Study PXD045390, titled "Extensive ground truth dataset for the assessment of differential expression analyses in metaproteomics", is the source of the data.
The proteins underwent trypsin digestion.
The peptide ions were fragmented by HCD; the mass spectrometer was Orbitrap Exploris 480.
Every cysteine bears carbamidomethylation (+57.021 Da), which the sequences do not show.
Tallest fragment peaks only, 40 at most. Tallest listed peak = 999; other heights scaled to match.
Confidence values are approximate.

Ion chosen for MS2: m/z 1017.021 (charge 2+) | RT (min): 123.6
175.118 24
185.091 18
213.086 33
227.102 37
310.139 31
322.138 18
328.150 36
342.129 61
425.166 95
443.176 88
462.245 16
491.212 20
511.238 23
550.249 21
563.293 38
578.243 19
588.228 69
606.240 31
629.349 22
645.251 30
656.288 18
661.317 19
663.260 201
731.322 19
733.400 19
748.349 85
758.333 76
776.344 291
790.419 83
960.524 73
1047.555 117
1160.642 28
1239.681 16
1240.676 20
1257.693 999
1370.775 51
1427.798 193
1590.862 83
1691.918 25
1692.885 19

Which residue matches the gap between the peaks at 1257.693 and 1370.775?
The match is leucine or isoleucine (L/I): gap 113.082, residue mass 113.084.

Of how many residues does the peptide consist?
Peptide length = 19 residues.

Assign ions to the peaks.
175.118 -> y1 | 462.245 -> y3 | 563.293 -> y4 | 733.400 -> y6 | 790.419 -> y7 | 960.524 -> y9 | 1047.555 -> y10 | 1160.642 -> y11 | 1257.693 -> y12 | 629.349 -> y12^2 | 1370.775 -> y13 | 1427.798 -> y14 | 1590.862 -> y15 | 1691.918 -> y16 | 213.086 -> b2 | 342.129 -> b3 | 443.176 -> b4 | 606.240 -> b5 | 663.260 -> b6 | 776.344 -> b7 | 1239.681 -> y12-H2O | 1240.676 -> y12-NH3 | 425.166 -> b4-H2O | 588.228 -> b5-H2O | 645.251 -> b6-H2O | 758.333 -> b7-H2O | 185.091 -> a2 | 578.243 -> a5 | 748.349 -> a7 | 227.102 -> int. PE | 310.139 -> int. PET-H2O | 322.138 -> int. TYG | 328.150 -> int. PET | 491.212 -> int. PETY | 661.317 -> int. PETYGL

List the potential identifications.
1. DPETYGLPISGIGGITTWR: confident, 99%

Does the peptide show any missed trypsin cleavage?
Count: 0.

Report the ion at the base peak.
m/z 1257.693 is due to y12, that is, the last 12 residues (PISGIGGITTWR), charge 1+.

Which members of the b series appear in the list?
b2, b3, b4, b5, b6 and b7.